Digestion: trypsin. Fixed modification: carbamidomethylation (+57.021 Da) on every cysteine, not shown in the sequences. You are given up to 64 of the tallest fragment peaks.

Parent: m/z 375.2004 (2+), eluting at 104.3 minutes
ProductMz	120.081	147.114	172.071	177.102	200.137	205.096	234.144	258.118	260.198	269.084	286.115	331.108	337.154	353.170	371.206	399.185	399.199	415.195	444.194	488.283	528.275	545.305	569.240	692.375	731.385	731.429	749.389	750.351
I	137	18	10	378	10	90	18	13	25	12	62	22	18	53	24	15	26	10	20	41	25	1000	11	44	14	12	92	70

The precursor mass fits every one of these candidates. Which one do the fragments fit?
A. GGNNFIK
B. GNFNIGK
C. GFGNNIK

Option C: GFGNNIK.

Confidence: confident
Peak labels: imm(F) (120.081) | y1 (147.114) | internal GN (172.071) | a2 (177.102) | b2 (205.096) | y2 (260.198) | internal GNN (286.115) | internal GNNI (399.199) | y4 (488.283) | y5-NH3 (528.275) | y5 (545.305) | y6 (692.375)